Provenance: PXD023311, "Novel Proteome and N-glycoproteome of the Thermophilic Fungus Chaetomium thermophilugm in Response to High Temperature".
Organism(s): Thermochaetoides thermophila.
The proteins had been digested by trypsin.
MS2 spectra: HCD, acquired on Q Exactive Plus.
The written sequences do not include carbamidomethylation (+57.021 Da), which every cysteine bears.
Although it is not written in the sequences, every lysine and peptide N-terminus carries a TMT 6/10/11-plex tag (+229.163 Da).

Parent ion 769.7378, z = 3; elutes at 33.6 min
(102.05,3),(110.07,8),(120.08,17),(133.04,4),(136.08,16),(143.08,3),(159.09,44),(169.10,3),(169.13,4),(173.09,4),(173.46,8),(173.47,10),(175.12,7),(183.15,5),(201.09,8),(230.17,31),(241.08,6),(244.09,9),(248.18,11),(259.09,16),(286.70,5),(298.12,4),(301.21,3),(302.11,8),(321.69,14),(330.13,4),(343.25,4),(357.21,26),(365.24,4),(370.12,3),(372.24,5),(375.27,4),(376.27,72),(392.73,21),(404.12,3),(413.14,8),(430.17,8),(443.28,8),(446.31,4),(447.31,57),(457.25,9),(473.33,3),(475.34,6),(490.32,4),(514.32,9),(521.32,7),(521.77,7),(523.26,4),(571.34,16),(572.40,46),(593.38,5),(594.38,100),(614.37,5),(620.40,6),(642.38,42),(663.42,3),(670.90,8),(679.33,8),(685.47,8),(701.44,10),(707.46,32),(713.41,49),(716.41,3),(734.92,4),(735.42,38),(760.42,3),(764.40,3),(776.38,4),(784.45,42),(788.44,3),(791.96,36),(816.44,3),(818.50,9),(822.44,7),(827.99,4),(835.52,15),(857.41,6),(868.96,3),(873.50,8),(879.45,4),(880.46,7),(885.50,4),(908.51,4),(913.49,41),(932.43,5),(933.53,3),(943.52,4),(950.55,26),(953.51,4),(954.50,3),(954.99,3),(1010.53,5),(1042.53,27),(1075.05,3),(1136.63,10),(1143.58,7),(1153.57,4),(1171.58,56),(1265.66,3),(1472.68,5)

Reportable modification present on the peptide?
Yep: deamidation on N13.

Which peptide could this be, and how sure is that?
AAAAGAAAEEEWN[Deamidated]QLFAK - 99%

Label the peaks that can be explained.
y3+ = 594.38, y1+ = 376.27, y2+ = 447.31, b11+ = 1171.58, b7+ = 713.41, imm(W) = 159.09, b8+ = 784.45, b6+ = 642.38, b9+ = 913.49, y4+ = 707.46, cleaved tag = 230.17, b10+ = 1042.53, y6+ = 950.55, imm(F) = 120.08, b5+ = 571.34, internal EE = 259.09, y5+ = 835.52, y7+ = 1136.63, y5-NH3+ = 818.50, b4+ = 514.32, internal N[Deamidated]Q = 244.09, internal AE = 201.09, internal WN[Deamidated] = 302.11, internal WN[Deamidated]Q = 430.17, b3+ = 443.28, a11+ = 1143.58, internal EE-H2O = 241.08, b2+ = 372.24, b13+ = 1472.68, b11-H2O+ = 1153.57, internal AEE = 330.13, a9+ = 885.50, internal AE-CO = 173.09, y6-NH3+ = 933.53, b1+ = 301.21, internal AA = 143.08, imm(E) = 102.05, y8+ = 1265.66

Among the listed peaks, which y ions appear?
y1, y2, y3, y4, y5, y6, y7 and y8.

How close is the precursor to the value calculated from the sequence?
Expected m/z 769.7389; deviation -1.4 ppm.

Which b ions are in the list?
b1, b2, b3, b4, b5, b6, b7, b8, b9, b10, b11 and b13.

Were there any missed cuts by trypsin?
No, none.